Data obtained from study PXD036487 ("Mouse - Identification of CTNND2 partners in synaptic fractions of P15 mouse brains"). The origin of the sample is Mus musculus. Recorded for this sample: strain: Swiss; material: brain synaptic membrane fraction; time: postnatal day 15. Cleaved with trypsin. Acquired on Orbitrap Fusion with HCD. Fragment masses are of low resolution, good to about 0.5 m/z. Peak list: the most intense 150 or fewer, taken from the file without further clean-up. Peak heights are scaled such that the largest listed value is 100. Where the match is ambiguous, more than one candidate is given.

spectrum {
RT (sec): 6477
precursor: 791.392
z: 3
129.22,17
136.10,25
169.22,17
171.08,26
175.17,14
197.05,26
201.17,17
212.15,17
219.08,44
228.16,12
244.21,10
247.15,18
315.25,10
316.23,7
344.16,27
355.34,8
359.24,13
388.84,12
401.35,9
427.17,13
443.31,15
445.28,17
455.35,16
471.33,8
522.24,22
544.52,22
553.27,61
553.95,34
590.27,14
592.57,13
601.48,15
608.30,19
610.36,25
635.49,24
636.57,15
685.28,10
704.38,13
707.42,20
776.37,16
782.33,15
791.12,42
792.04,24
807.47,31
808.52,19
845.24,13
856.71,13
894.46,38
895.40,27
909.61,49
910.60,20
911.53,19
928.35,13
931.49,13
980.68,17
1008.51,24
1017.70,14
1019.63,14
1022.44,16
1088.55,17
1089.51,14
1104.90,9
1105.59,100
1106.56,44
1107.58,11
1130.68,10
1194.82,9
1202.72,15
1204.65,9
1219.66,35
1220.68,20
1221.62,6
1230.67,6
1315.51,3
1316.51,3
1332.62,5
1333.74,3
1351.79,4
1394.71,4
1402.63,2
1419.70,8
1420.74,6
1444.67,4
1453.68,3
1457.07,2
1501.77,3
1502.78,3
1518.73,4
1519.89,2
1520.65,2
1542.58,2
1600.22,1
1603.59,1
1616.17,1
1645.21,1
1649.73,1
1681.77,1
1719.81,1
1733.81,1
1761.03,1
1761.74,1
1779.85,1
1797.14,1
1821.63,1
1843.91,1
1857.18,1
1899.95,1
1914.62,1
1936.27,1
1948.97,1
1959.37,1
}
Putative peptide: DMPVFTYVSINPNSGDIYALR (confident)
Mods: none
Explained intensity: 50%
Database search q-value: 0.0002
Source protein: Protocadherin-19 (Pcdh19, Q80TF3)
Protein positions: 499-519
Protein's organism: Mus musculus
Observed mass: 2371.154 Da
Order not fixed by the main ion series: D1-M2, T6-Y7, G15-D16, A19-L20
Labelled peaks:
ion	m/z
y10	1105.59
y10 2+	553.27
y10 isotope	1106.56
a2	219.08
y8	894.46
y11	1219.66
y7	807.47
y8 isotope	895.40
b3	344.16
immonium Y	136.10
y11 2+	610.36
y9	1008.51
y5	635.49
y4	522.24
y10-H2O 2+	544.52
y11 isotope	1220.68
y7 isotope	808.52
b2	247.15
y10-NH3	1088.55
b9-H2O	1022.44
b4	443.31
y11-H2O 2+	601.48
y10-NH3 isotope	1089.51
y1	175.17
b5	590.27
y3	359.24
y13	1419.70
y13 isotope	1420.74
y12	1332.62
y14	1518.73
y14-NH3	1501.77
y12 isotope	1333.74
y14-NH3 isotope	1502.78
y13-NH3	1402.63
y14 isotope	1519.89